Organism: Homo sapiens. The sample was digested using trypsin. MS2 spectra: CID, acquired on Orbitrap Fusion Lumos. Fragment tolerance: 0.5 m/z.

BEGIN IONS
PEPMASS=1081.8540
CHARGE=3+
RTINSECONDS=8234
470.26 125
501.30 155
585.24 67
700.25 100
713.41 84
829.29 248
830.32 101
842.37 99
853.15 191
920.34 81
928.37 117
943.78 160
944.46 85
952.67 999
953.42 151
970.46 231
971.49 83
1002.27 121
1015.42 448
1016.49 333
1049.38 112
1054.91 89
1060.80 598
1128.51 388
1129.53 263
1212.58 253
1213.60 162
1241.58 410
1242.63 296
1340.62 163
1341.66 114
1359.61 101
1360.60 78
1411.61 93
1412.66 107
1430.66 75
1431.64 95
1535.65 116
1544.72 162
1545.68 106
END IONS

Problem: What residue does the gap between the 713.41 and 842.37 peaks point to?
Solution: The distance between the peaks is 128.96, which fits the residue mass of glutamate (E), 129.04.

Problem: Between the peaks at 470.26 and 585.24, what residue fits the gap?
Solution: Taking the difference yields 114.98, in agreement with aspartate (D), residue mass 115.03.

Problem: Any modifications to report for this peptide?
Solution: Yes. What should be reported: a TMT 6/10/11-plex tag on the N-terminus, oxidation on M10 and carbamidomethylation on C13.

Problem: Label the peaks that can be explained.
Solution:
ion	m/z
b15 2+	952.67
y9	1015.42
y11	1241.58
y10	1128.51
y11 isotope	1242.63
y10 isotope	1129.53
b9	1212.58
y7	829.29
b7	970.46
b13 2+	853.15
y12	1340.62
b9 isotope	1213.60
b12	1544.72
b3	501.30
y4	470.26
b16 2+	1002.27
y8	928.37
b26 2+	1535.65
b17-H2O 2+	1049.38
b11-H2O	1412.66
b12 isotope	1545.68
y7 isotope	830.32
b10	1359.61
y6	700.25
b6	842.37
y13	1411.61
b5	713.41
b7 isotope	971.49
b10 isotope	1360.60
b11	1430.66
y5	585.24

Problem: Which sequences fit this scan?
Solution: (tmt)-LGTPDEQLEM(ox)ANC(cam)QAVILSVEDDTGHR (very strong)

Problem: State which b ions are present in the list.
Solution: b3, b5, b6, b7, b9, b10, b11, b12, b13, b15, b16 and b26.

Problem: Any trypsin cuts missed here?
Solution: None.

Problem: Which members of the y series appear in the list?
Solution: y4, y5, y6, y7, y8, y9, y10, y11, y12 and y13.

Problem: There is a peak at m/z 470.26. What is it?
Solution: m/z 470.26 represents y4, namely the last 4 residues (TGHR), charge 1+.